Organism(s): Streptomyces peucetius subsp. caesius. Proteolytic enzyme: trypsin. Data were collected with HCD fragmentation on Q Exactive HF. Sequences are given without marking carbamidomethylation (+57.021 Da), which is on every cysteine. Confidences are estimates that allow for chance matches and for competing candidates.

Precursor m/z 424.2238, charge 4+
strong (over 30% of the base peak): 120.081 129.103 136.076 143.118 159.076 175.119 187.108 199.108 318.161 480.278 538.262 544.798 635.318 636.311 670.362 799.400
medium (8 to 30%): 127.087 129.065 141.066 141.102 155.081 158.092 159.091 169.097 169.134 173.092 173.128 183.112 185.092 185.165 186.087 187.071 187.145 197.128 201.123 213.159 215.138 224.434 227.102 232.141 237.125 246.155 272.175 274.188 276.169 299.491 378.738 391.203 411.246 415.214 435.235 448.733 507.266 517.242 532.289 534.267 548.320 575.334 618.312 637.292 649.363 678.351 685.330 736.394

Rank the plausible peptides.
CKDLPALPEGTTHVR
Confidence: 99%
Not ruled out: none

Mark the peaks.
158.092 = y1-NH3 | 175.119 = y1 | 274.188 = y2 | 299.491 = y8^3 | 391.203 = b7-NH3^2 | 411.246 = y3 | 448.733 = y8^2 | 517.242 = b4 | 532.289 = y10-NH3^2 | 670.362 = y6 | 685.330 = b6 | 799.400 = y7

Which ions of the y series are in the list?
y1, y2, y3, y6, y7 and y8.

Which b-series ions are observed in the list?
b4 and b6.